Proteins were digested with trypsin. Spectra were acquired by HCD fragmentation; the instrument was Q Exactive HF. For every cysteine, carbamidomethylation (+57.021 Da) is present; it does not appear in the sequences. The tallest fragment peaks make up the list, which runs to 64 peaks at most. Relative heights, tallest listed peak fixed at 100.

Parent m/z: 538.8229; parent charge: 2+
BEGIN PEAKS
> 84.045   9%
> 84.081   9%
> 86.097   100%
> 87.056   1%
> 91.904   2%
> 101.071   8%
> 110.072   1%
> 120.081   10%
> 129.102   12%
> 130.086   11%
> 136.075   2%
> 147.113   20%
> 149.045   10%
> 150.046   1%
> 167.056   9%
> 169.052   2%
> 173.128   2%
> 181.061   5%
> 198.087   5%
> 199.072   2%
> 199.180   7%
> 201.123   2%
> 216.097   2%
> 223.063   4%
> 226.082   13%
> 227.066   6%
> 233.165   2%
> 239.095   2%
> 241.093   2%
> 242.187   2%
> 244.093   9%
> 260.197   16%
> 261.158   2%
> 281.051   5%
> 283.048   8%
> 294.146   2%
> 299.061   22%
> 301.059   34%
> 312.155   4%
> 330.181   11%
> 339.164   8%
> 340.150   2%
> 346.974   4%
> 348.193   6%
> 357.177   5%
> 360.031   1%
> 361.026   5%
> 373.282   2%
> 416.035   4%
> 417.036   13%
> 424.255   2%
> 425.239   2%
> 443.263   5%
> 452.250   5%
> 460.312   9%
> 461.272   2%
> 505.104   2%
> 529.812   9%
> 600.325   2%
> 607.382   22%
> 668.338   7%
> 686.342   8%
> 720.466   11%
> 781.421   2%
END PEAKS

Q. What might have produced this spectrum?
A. QDIIFSILK - 99%

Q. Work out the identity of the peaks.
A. 84.045 -> Imm-Q-NH3 | 84.081 -> Imm-K-NH3 | 86.097 -> Imm-L/I | 101.071 -> a1 | 120.081 -> Imm-F | 129.102 -> y1-H2O | 130.086 -> y1-NH3 | 147.113 -> y1 | 173.128 -> int. SI-CO | 201.123 -> int. SI | 216.097 -> a2 | 226.082 -> b2-H2O | 227.066 -> b2-NH3 | 233.165 -> int. IF-CO | 242.187 -> y2-H2O | 244.093 -> b2 | 260.197 -> y2 | 261.158 -> int. IF | 330.181 -> int. IFS-H2O | 339.164 -> b3-H2O | 340.150 -> b3-NH3 | 348.193 -> int. IFS | 357.177 -> b3 | 373.282 -> y3 | 452.250 -> b4-H2O | 460.312 -> y4 | 529.812 -> precursor-H2O 2+ | 607.382 -> y5 | 720.466 -> y6

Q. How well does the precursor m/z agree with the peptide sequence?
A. Theoretical m/z 538.8211; mass error +3.2 ppm.